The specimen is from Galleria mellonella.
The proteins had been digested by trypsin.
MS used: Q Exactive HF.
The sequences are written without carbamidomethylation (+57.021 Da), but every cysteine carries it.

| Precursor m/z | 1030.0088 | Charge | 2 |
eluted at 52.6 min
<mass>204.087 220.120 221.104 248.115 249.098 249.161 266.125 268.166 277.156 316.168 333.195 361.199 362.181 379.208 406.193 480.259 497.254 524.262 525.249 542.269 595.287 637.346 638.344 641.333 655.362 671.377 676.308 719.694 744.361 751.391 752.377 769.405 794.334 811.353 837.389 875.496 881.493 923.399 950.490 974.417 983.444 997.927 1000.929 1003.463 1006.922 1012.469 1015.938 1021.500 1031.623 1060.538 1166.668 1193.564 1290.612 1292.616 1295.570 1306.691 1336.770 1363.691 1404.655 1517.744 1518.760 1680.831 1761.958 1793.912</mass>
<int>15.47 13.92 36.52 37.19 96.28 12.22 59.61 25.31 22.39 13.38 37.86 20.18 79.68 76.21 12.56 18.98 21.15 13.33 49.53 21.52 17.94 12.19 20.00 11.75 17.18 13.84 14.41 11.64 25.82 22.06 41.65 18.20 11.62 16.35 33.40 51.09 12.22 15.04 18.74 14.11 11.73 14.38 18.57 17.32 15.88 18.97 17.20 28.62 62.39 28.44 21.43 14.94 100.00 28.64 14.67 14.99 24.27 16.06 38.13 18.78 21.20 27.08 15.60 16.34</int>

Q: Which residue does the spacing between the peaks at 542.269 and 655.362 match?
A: Observed difference: 113.093. Matching residue: leucine or isoleucine (L/I). Residue mass: 113.084.

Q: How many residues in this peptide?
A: 17 residues.

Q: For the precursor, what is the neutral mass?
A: M = (m/z − 1.00728) × 2 = 2058.003 Da.

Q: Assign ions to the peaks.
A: b2-H2O at 248.12, b2-NH3 at 249.10, internal-LY-CO at 249.16, b2 at 266.13, internal-LY at 277.16, y2-NH3 at 316.17, y2 at 333.20, b3-H2O at 361.20, b3-NH3 at 362.18, b3 at 379.21, y3 at 480.26, b4-H2O at 524.26, b4-NH3 at 525.25, b4 at 542.27, y4 at 595.29, b5-H2O at 637.35, b5 at 655.36, b6-H2O at 751.39, b6-NH3 at 752.38, b6 at 769.41, y7 at 837.39, y8 at 950.49, prec-NH3++ at 1021.50, y9-H2O at 1060.54, y10 at 1193.56, y11 at 1290.61, y12 at 1404.66, y13 at 1517.74, y13 13C at 1518.76, y14 at 1680.83, y15 at 1793.91

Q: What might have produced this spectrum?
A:
1) QHLYLNPDQLGNADFWK (0.99)

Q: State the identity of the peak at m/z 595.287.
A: The peak at m/z 595.287 comes from y4, that is, the last 4 residues (DFWK), charge 1+.